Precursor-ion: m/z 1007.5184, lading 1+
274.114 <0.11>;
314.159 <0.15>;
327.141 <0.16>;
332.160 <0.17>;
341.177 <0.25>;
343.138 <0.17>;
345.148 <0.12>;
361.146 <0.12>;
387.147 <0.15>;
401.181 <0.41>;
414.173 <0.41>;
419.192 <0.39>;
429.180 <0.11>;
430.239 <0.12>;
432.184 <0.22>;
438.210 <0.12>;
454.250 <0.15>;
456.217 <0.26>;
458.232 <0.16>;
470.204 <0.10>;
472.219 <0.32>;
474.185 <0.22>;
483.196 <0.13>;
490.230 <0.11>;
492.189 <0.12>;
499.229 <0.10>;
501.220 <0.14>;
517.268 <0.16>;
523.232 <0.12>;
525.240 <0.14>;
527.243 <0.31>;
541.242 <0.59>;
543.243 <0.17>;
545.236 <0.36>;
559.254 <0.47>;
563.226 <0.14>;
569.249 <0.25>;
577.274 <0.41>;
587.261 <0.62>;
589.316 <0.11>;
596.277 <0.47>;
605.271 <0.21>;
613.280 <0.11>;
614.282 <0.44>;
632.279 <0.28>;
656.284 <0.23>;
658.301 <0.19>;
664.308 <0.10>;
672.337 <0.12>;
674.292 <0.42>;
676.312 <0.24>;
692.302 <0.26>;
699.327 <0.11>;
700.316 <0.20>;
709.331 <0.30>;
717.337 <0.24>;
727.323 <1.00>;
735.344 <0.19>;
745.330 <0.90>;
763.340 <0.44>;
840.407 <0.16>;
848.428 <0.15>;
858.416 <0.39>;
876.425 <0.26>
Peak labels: 327.14 WSA-H2O internal; 332.16 b3; 343.14 SWS-H2O internal; 345.15 WSA internal; 361.15 SWS internal; 401.18 b4-H2O; 419.19 b4; 432.18 SWSA internal; 458.23 WSAI internal; 492.19 MSWS internal; 577.27 a5; 587.26 b5-H2O; 605.27 b5; 664.31 a6; 674.29 b6-H2O; 692.30 b6; 735.34 a7; 745.33 b7-H2O; 763.34 b7; 848.43 a8; 858.42 b8-H2O; 876.43 b8
Possible sequences:
1. SLMSWSAIL	high
Mods: none; Matched intensity: 39%; Cleavages seen: 6 of 8; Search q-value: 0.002; Taxon: Homo sapiens; Observed mass: 1006.511 Da

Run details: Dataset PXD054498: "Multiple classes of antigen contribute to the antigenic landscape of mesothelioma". The biological source of the sample is Homo sapiens. Recorded for this sample: material: pleural effusion cells; clinical group: epithelioid malignant pleural mesothelioma; extract: HLA class I peptides (W6/32 immunoprecipitation). These are peptides measured without any protease digest. The peptides were measured on Bruker Daltonics timsTOF series.